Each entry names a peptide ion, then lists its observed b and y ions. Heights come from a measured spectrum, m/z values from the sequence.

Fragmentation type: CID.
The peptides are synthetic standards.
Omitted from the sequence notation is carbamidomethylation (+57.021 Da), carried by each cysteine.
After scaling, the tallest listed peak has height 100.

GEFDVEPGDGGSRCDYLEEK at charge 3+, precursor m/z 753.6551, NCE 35
BEGIN PEAKS
276.1554   1 <y2>;
334.1397   2 <b3>;
341.1763   1 <y5 2+>;
398.6898   1 <y6 2+>;
405.1980   1 <y3>;
449.1667   3 <b4>;
518.2820   1 <y4>;
548.2351   12 <b5>;
556.7557   1 <y8 2+>;
600.2717   1 <y9 2+>;
628.7824   1 <y10 2+>;
652.2811   1 <b13 2+>;
657.2932   7 <y11 2+>;
677.2777   14 <b6>;
681.3454   2 <y5>;
714.8066   5 <y12 2+>;
732.2964   1 <b14 2+>;
743.3174   2 <y13 2+>;
774.3304   1 <b7>;
789.8099   1 <b15 2+>;
791.8438   100 <y14 2+>;
796.3723   1 <y6>;
831.3519   1 <b8>;
856.3651   68 <y15 2+>;
871.3416   1 <b16 2+>;
905.8992   23 <y16 2+>;
927.8836   1 <b17 2+>;
946.3788   1 <b9>;
956.4030   1 <y7>;
963.4127   26 <y17 2+>;
992.4049   1 <b18 2+>;
1003.4003   1 <b10>;
1036.9469   21 <y18 2+>;
1056.9261   1 <b19 2+>;
1060.4218   1 <b11>;
1101.4683   1 <y19 2+>;
1112.5040   1 <y8>;
1147.4539   1 <b12>;
1199.5361   1 <y9>;
1256.5576   1 <y10>;
1303.5549   1 <b13>;
1313.5791   1 <y11>
END PEAKS

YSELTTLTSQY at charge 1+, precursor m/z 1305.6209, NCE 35
BEGIN PEAKS
380.1452   1 <b3>;
397.1718   2 <y3>;
493.2293   5 <b4>;
498.2195   3 <y4>;
594.2770   6 <b5>;
611.3035   13 <y5>;
695.3246   17 <b6>;
712.3512   16 <y6>;
808.4087   39 <b7>;
813.3989   18 <y7>;
909.4564   30 <b8>;
926.4829   10 <y8>;
996.4884   18 <b9>;
1055.5255   6 <y9>;
1124.5470   100 <b10>;
1142.5576   3 <y10>
END PEAKS

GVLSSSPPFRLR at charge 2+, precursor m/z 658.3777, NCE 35
BEGIN PEAKS
270.1812   19 <b3>;
288.2030   17 <y2>;
357.2133   16 <b4>;
393.2427   89 <y6 2+>;
436.7587   32 <y7 2+>;
444.2453   7 <b5>;
444.3041   7 <y3>;
480.2747   21 <y8 2+>;
523.7907   32 <y9 2+>;
531.2773   17 <b6>;
571.3218   22 <b11 2+>;
580.3328   76 <y10 2+>;
591.3726   11 <y4>;
628.3301   16 <b7>;
629.8669   40 <y11 2+>;
688.4253   15 <y5>;
725.3828   32 <b8>;
785.4781   100 <y6>;
872.4512   31 <b9>;
872.5101   31 <y7>;
959.5421   16 <y8>;
1028.5524   35 <b10>;
1046.5741   36 <y9>;
1141.6365   82 <b11>;
1159.6582   31 <y10>
END PEAKS

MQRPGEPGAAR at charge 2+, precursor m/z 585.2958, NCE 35
BEGIN PEAKS
175.1190   4 <y1>;
236.1373   1 <y5 2+>;
246.1561   1 <y2>;
260.1064   5 <b2>;
317.1932   1 <y3>;
329.1694   1 <y7 2+>;
350.1658   1 <b6 2+>;
374.2146   2 <y4>;
377.6957   1 <y8 2+>;
416.2075   32 <b3>;
427.2029   2 <b8 2+>;
455.7463   10 <y9 2+>;
462.7214   5 <b9 2+>;
471.2674   100 <y5>;
498.2400   3 <b10 2+>;
513.2602   2 <b4>;
519.7756   3 <y10 2+>;
570.2817   7 <b5>;
600.3100   2 <y6>;
657.3315   3 <y7>;
699.3243   84 <b6>;
754.3842   91 <y8>;
796.3770   5 <b7>;
853.3985   3 <b8>;
910.4854   2 <y9>;
924.4356   7 <b9>;
995.4727   20 <b10>;
1038.5439   1 <y10>
END PEAKS

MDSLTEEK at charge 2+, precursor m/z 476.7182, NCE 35
BEGIN PEAKS
147.1128   1 <y1>;
247.0747   40 <b2>;
276.1554   10 <y2>;
310.1685   1 <y5 2+>;
334.1067   8 <b3>;
353.6845   1 <y6 2+>;
405.1980   6 <y3>;
447.1908   4 <b4>;
506.2457   32 <y4>;
548.2385   2 <b5>;
619.3297   13 <y5>;
677.2811   4 <b6>;
706.3618   100 <y6>;
806.3237   3 <b7>;
821.3887   64 <y7>
END PEAKS

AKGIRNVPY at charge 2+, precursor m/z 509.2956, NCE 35
BEGIN PEAKS
182.0812   2 <y1>;
200.1394   8 <b2>;
257.1608   1 <b3>;
279.1339   79 <y2>;
320.6981   1 <b6 2+>;
370.2323   4 <b7 2+>;
370.2449   4 <b4>;
378.2024   2 <y3>;
381.2189   1 <y6 2+>;
409.7296   1 <y7 2+>;
418.7587   29 <b8 2+>;
473.7771   10 <y8 2+>;
492.2453   12 <y4>;
526.3460   2 <b5>;
640.3889   3 <b6>;
648.3464   7 <y5>;
739.4573   100 <b7>;
761.4304   3 <y6>;
818.4519   48 <y7>;
836.5101   1 <b8>;
946.5469   1 <y8>
END PEAKS

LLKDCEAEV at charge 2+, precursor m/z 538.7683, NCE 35
BEGIN PEAKS
227.1754   20 <b2>;
247.1288   7 <y2>;
315.6676   1 <b5 2+>;
318.1660   4 <y3>;
355.2704   7 <b3>;
380.1889   2 <b6 2+>;
415.7075   12 <b7 2+>;
425.6842   3 <y7 2+>;
447.2086   3 <y4>;
470.2973   8 <b4>;
480.2288   100 <b8 2+>;
482.2262   2 <y8 2+>;
607.2392   4 <y5>;
630.3279   7 <b5>;
722.2662   9 <y6>;
759.3705   20 <b6>;
830.4077   44 <b7>;
850.3611   78 <y7>;
959.4503   37 <b8>;
963.4452   5 <y8>
END PEAKS

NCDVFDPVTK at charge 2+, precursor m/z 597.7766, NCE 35
BEGIN PEAKS
248.1605   5 <y2>;
275.0808   35 <b2>;
280.1579   1 <y5 2+>;
347.2289   1 <y3>;
390.1078   30 <b3>;
403.2263   1 <y7 2+>;
444.2816   51 <y4>;
460.7398   1 <y8 2+>;
489.1762   42 <b4>;
540.7551   18 <y9 2+>;
559.3086   32 <y5>;
636.2446   10 <b5>;
706.3770   100 <y6>;
751.2715   21 <b6>;
805.4454   30 <y7>;
848.3243   1 <b7>;
920.4724   83 <y8>;
947.3928   4 <b8>;
1048.4404   4 <b9>;
1080.5031   1 <y9>
END PEAKS

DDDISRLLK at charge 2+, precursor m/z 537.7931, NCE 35
BEGIN PEAKS
231.0612   10 <b2>;
260.1969   7 <y2>;
308.7107   1 <y5 2+>;
346.0881   29 <b3>;
351.6563   2 <b6 2+>;
365.2527   42 <y6 2+>;
373.2809   4 <y3>;
408.1983   2 <b7 2+>;
422.7662   100 <y7 2+>;
459.1722   2 <b4>;
464.7404   1 <b8 2+>;
480.2797   96 <y8 2+>;
529.3820   47 <y4>;
546.2042   1 <b5>;
616.4141   44 <y5>;
702.3053   14 <b6>;
729.4981   18 <y6>;
815.3893   30 <b7>;
844.5251   8 <y7>;
928.4734   78 <b8>;
959.5520   1 <y8>
END PEAKS

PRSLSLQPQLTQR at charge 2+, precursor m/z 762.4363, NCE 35
BEGIN PEAKS
254.1611   9 <b2>;
303.1775   3 <y2>;
327.7003   3 <b6 2+>;
341.1932   3 <b3>;
371.7140   5 <y6 2+>;
404.2252   7 <y3>;
440.2560   4 <b8 2+>;
454.2773   4 <b4>;
492.2853   2 <y8 2+>;
504.2853   8 <b9 2+>;
517.3093   9 <y4>;
535.8013   1 <y9 2+>;
541.3093   8 <b5>;
560.8273   6 <b10 2+>;
592.3433   4 <y10 2+>;
611.3511   7 <b11 2+>;
645.3679   3 <y5>;
654.3933   16 <b6>;
675.3804   10 <b12 2+>;
713.9099   16 <y12 2+>;
742.4206   100 <y6>;
782.4519   74 <b7>;
870.4792   24 <y7>;
879.5047   6 <b8>;
983.5632   20 <y8>;
1007.5632   14 <b9>;
1070.5953   23 <y9>;
1120.6473   23 <b10>;
1183.6793   19 <y10>;
1221.6949   10 <b11>;
1270.7114   63 <y11>;
1349.7535   33 <b12>;
1426.8125   1 <y12>
END PEAKS

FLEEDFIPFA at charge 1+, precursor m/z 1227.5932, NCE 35
BEGIN PEAKS
390.2024   1 <b3>;
447.2602   1 <y4>;
519.2449   3 <b4>;
594.3286   1 <y5>;
634.2719   10 <b5>;
781.3403   16 <b6>;
838.3981   1 <y7>;
894.4244   100 <b7>;
967.4407   1 <y8>;
991.4771   2 <b8>;
1080.5248   1 <y9>;
1138.5455   5 <b9>
END PEAKS

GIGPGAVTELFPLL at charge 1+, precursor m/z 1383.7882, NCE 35
BEGIN PEAKS
382.2085   1 <b5>;
453.2456   1 <b6>;
489.3072   1 <y4>;
552.3140   1 <b7>;
602.3912   2 <y5>;
653.3617   2 <b8>;
731.4338   1 <y6>;
782.4043   9 <b9>;
832.4815   2 <y7>;
895.4883   17 <b10>;
1042.5568   100 <b11>;
1059.6085   1 <y10>;
1139.6095   21 <b12>;
1156.6613   7 <y11>;
1213.6827   22 <y12>;
1252.6936   69 <b13>;
1326.7667   2 <y13>
END PEAKS

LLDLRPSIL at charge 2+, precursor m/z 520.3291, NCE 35
BEGIN PEAKS
227.1754   17 <b2>;
245.1860   6 <y2>;
293.1896   1 <y5 2+>;
306.1974   1 <b5 2+>;
332.2180   1 <y3>;
342.2024   8 <b3>;
398.2398   8 <b7 2+>;
407.2451   7 <y7 2+>;
429.2708   33 <y4>;
454.7818   100 <b8 2+>;
455.2864   41 <b4>;
463.7871   21 <y8 2+>;
585.3719   6 <y5>;
611.3875   38 <b5>;
698.4559   9 <y6>;
708.4403   1 <b6>;
795.4723   9 <b7>;
813.4828   51 <y7>;
908.5564   22 <b8>;
926.5670   4 <y8>
END PEAKS

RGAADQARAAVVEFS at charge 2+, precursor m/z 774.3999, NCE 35
BEGIN PEAKS
253.1183   2 <y2>;
285.1670   1 <b3>;
335.6670   1 <b7 2+>;
356.2041   5 <b4>;
382.1609   4 <y3>;
413.7176   9 <b8 2+>;
449.2361   3 <b9 2+>;
471.2310   73 <b5>;
475.2587   2 <y9 2+>;
481.2293   9 <y4>;
484.7547   9 <b10 2+>;
534.2889   11 <b11 2+>;
539.2880   2 <y10 2+>;
580.2977   2 <y5>;
583.8231   12 <b12 2+>;
599.2896   4 <b6>;
632.3200   2 <y12 2+>;
648.3444   100 <b13 2+>;
651.3348   10 <y6>;
670.3267   6 <b7>;
696.3493   2 <y14 2+>;
721.8786   46 <b14 2+>;
722.3719   30 <y7>;
826.4278   5 <b8>;
878.4730   2 <y8>;
897.4650   1 <b9>;
949.5101   4 <y9>;
968.5021   1 <b10>;
1067.5704   1 <b11>;
1077.5687   70 <y10>;
1166.6389   6 <b12>;
1192.5957   2 <y11>;
1263.6328   1 <y12>;
1295.6815   1 <b13>;
1334.6699   2 <y13>;
1391.6914   6 <y14>
END PEAKS